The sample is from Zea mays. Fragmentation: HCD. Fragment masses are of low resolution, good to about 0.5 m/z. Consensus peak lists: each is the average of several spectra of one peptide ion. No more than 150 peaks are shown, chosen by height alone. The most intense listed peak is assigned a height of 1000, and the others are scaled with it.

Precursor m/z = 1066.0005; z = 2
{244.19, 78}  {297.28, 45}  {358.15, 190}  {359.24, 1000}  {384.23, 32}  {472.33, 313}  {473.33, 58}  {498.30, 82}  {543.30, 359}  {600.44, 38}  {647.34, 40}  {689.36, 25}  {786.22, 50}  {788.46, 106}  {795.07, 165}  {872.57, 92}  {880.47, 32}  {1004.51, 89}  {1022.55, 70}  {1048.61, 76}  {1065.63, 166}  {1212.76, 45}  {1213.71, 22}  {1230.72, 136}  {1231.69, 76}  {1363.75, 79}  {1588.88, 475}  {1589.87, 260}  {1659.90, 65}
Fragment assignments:
359.24 → y3 +PDK
872.57 → y8
1363.75 → y12
1588.88 → y14 +PQ
795.07 → y14++
358.15 → b3 +NNE
543.30 → b5 +NA
244.19 → y2-H2O
880.47 → b8-NH3
472.33 → y4 or b4
1589.87 → y14 13C
Proposed sequence: NNENAPQEYQAASEIIPDK [very likely, 90%]
Modified residues: none; Formula: C90H139N25O35; Calculated mass: 2129.9865 Da; Bond coverage: 5 of 18; Order not fixed by the main ion series: N1-E3, N4-A5, P6-Q7, E8-A11, A12-I16, P17-K19